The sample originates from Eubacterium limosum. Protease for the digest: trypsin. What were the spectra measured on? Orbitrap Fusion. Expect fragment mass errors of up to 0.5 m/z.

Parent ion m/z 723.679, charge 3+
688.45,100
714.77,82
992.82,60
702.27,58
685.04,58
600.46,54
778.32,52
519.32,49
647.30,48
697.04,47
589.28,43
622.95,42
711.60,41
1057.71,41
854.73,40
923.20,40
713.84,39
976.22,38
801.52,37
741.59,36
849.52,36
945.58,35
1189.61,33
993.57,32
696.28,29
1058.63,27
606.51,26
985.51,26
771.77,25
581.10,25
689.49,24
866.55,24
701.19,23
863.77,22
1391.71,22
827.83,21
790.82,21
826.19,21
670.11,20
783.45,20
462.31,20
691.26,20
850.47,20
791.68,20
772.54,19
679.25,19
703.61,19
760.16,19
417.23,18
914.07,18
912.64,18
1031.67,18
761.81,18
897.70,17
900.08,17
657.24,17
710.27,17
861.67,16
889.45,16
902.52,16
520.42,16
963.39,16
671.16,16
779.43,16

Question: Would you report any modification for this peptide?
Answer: No, there is none to report.

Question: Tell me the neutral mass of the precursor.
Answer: Applying (m/z − 1.00728) × 3 yields 2168.015 Da.

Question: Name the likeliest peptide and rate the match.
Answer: AFGAEIVLTDGDMAMQGSIDK
Est. probability: 99%
Other contenders: n/a

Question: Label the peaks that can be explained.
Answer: 462.31 is y(4); 519.32 is y(5); 520.42 is y(5) 13C; 589.28 is b(6); 647.30 is y(6); 685.04 is y(13)^2+; 688.45 is b(7); 689.49 is b(7) 13C; 696.28 is b(14)^2+; 741.59 is y(14)^2+; 761.81 is b(15)^2+; 778.32 is y(7); 779.43 is y(7) 13C; 783.45 is b(8)-H2O; 790.82 is y(15)^2+; 801.52 is b(8); 826.19 is b(16)^2+; 849.52 is y(8); 850.47 is y(8) 13C; 854.73 is b(17)^2+; 902.52 is b(9); 945.58 is b(19)-H2O^2+; 963.39 is y(9)-NH3; 976.22 is y(19)^2+; 1189.61 is b(12); 1391.71 is b(14)

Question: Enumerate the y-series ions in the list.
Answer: y4, y5, y6, y7, y8, y13, y14, y15 and y19.

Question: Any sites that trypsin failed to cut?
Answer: None.

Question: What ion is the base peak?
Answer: It is b(7) at m/z 688.45: the first 7 residues (AFGAEIV), charge 1+.